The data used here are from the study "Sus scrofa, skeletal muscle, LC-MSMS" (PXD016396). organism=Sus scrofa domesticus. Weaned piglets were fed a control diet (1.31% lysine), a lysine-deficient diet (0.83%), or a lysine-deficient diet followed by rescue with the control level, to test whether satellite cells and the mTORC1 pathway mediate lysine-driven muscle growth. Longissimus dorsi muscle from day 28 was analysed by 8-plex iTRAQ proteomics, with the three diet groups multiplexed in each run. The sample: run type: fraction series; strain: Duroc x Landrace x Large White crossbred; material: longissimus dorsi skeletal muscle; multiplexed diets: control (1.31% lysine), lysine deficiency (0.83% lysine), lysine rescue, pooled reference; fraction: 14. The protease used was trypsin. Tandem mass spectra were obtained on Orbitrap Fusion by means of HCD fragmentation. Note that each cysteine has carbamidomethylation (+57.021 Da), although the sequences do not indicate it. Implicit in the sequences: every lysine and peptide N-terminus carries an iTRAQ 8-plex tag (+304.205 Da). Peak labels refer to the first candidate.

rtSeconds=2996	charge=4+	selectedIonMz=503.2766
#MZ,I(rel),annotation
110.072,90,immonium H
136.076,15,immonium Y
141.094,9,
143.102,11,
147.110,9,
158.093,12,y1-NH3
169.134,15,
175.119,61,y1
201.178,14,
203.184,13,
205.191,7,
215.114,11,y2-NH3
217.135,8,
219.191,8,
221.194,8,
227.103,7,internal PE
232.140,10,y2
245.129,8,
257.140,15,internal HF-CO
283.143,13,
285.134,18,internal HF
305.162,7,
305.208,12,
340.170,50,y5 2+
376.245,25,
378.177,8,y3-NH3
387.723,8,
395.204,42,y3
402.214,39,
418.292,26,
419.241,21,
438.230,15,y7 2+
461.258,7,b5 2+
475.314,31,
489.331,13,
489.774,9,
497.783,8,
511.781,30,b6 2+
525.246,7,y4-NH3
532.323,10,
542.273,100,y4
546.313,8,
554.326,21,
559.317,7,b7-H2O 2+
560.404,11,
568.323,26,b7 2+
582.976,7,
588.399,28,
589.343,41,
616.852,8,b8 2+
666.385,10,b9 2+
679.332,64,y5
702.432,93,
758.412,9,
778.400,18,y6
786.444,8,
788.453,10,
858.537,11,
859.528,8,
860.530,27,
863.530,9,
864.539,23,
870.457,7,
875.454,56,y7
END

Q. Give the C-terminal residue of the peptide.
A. Arginine, written R.

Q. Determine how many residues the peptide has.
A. Residue count: 14.

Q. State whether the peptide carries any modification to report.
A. Modifications to report: none.

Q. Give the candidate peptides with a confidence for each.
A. {"ARPEYTLPVHFYGR": "99%"}

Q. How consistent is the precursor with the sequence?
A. We calculate m/z 503.2770, so the error is -0.8 ppm.

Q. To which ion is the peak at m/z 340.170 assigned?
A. m/z 340.170 = y5 2+; the last 5 residues (HFYGR), charge 2+.